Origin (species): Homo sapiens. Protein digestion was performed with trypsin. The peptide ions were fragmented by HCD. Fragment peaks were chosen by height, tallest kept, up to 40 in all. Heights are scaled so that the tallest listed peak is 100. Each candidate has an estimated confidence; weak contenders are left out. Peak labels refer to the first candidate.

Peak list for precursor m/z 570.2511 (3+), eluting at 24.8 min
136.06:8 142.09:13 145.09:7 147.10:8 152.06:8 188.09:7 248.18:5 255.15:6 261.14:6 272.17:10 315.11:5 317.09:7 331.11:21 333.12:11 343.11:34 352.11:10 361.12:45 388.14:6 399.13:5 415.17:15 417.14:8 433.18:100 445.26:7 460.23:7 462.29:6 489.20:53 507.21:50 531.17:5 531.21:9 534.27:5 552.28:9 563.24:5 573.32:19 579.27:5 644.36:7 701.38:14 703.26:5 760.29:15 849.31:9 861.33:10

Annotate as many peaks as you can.
255.15 y2-NH3; 272.17 y2; 445.26 b3; 460.23 y4; 573.32 b4; 644.36 b5; 701.38 b6; 703.26 y5; 760.29 y6; 861.33 y7

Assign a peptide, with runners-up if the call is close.
(tmt)-GASQAGM(ox)TGY(ph)GMPR - confident, 99%

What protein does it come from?
Transgelin-2 (TAGLN2, P37802), residues 183 to 196 (shared; other genes: 1).

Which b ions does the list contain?
b3, b4, b5 and b6.